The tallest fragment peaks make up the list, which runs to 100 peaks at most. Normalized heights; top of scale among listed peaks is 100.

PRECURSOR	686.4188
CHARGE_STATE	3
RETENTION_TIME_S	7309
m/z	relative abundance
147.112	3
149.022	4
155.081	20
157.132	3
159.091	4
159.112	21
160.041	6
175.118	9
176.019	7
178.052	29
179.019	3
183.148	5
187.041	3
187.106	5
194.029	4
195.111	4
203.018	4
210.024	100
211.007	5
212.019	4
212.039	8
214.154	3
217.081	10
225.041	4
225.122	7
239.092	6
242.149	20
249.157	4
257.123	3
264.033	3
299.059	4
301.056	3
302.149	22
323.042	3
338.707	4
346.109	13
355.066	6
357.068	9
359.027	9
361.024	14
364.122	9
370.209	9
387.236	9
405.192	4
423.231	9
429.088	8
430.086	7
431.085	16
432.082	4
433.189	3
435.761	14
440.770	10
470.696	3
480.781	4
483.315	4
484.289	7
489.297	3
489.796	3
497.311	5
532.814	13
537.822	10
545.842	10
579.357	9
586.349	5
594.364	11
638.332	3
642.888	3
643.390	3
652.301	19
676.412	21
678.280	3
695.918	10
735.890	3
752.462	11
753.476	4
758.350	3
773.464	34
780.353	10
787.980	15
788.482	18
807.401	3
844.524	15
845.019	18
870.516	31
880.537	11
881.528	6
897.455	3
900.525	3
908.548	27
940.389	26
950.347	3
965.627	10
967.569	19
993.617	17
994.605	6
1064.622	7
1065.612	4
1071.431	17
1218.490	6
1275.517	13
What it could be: {"LQQLALGRLPPPPPPPLPR": "almost certain, 99%"}
Formula: C97H161N27O22
Precursor error: +1.8 ppm
Backbone bonds with an ion: 13 of 18
Order not fixed by the main ion series: L1-Q2, G7-R8, P15-P18
Peaks accounted for: {"175.118": "y1", "214.154": "a2", "225.122": "b2-NH3", "242.149": "b2", "338.707": "y6^2", "370.209": "b3", "387.236": "y7^2", "435.761": "y8^2", "440.770": "b8^2", "484.289": "y9^2", "497.311": "b9^2", "532.814": "y10^2", "545.842": "b10^2", "579.357": "y5", "594.364": "b11^2", "642.888": "b12^2", "643.390": "b12^2 isotope", "676.412": "y6", "695.918": "y13^2", "752.462": "y14^2", "773.464": "y7", "787.980": "y15^2", "788.482": "y15^2 isotope", "844.524": "y16^2", "845.019": "y16^2 isotope", "870.516": "y8", "880.537": "b8", "908.548": "y17^2", "965.627": "a9", "967.569": "y9", "993.617": "b9", "1064.622": "y10"}

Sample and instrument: The study covers Homo sapiens and Mus musculus. Proteins were subjected to digestion with trypsin. The instrument used was Q Exactive.